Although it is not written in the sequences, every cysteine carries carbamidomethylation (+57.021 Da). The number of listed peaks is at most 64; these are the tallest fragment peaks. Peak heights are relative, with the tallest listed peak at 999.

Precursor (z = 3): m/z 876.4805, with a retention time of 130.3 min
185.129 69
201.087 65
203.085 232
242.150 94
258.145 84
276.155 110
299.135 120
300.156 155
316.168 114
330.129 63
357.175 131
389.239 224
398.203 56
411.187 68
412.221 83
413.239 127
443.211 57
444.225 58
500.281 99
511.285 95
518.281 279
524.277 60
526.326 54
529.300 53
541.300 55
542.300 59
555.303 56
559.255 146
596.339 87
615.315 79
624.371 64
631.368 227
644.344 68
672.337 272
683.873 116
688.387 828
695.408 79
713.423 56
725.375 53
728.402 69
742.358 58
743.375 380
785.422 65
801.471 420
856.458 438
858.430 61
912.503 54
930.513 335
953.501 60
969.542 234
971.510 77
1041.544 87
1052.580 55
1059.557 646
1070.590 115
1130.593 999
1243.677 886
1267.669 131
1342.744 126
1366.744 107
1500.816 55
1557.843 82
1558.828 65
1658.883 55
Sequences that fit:
* AMLQDIAILTGGTVIAEEIGLELEK (confidence 99%)
Molecular formula: C116H199N27O39S; Calculated mass: 2626.4139 Da; Share of listed intensity explained: 82%; Bonds covered: 21 of 24; Source protein: Chaperonin GroEL (groL, A0A2T3H517); Position in protein: 287-311; Measured neutral mass: 2626.420 Da
Explained peaks: 1130.593 is y10 | 1243.677 is y11 | 688.387 is y6 | 1059.557 is y9 | 856.458 is b8 | 801.471 is y7 | 743.375 is b7 | 930.513 is y8 | 518.281 is y4 | 672.337 is b6 | 969.542 is b9 | 203.085 is b2 | 631.368 is y5 | 389.239 is y3 | 300.156 is int(DIA) | 559.255 is b5 | 357.175 is int(LQD) | 1267.669 is b13-H2O | 413.239 is int(DIAI) | 1342.744 is y12 | 1070.590 is b10 | 316.168 is b3 | 276.155 is y2 | 1366.744 is b14-H2O | 242.150 is int(LQ) | 1041.544 is y9-H2O | 258.145 is y2-H2O | 1557.843 is y15 | 185.129 is int(IA) | 644.344 is a6 | 201.087 is int(AE) | 330.129 is int(AEE) | 444.225 is b4 | 443.211 is int(IAEE) | 1052.580 is b10-H2O | 1658.883 is y16 | 1500.816 is y14 | 912.503 is y8-H2O

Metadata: Conditions of this sample: organism: Loripes orbiculatus with symbionts (Candidatus Thiodiazotropha taylori, Shewanella sp.); material: gill tissue; setting: intertidal seagrass sediment. The enzyme used for digestion was trypsin. Which instrument and fragmentation? Q Exactive HF and HCD.